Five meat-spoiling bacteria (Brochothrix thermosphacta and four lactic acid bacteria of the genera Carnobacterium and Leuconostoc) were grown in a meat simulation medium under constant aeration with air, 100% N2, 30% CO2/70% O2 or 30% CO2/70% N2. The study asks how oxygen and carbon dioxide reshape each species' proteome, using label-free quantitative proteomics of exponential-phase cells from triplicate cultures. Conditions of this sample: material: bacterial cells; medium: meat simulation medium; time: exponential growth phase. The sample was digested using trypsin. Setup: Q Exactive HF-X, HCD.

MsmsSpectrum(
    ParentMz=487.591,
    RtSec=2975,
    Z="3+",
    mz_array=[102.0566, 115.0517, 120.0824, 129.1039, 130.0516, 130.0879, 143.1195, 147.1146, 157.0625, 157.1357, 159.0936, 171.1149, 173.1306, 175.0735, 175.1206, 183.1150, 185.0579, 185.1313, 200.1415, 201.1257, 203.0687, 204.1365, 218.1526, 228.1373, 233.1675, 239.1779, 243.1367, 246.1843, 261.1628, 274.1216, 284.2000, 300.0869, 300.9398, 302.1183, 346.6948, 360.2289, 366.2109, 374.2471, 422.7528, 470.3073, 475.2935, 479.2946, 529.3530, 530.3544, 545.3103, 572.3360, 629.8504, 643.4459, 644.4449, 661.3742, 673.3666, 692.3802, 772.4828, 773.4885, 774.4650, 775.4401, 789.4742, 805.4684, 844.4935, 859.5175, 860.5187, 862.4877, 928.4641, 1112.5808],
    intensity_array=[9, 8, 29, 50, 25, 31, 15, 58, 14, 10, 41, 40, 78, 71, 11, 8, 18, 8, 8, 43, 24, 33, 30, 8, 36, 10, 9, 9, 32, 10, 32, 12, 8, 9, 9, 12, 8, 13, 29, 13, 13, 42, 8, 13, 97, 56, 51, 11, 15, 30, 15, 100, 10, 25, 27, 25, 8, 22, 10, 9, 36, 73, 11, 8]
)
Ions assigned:
imm. E 102.0566
y1-H2O 129.1039
y1-NH3 130.0879
y1 147.1146
imm. W 159.0936
a2 175.0735
b2-H2O 185.0579
y2-H2O 200.1415
y2-NH3 201.1257
b2 203.0687
y2 218.1526
b3-H2O 300.0869
y6^2 366.2109
y7^2 422.7528
y8^2 479.2946
y9^2 572.3360
y10^2 629.8504
y11^2 673.3666
y7 844.4935
First choice: DSDWILRDEIAK
Chance of being right: 99%
Runners-up: -
Modified residues: none
Formula: C64H101N17O22
Monoisotopic mass: 1459.7307 Da
Matched intensity: 37%
Bond coverage: 8 of 11
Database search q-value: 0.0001
Neutral mass: 1459.751 Da
Stretches of unproven order: R7-I10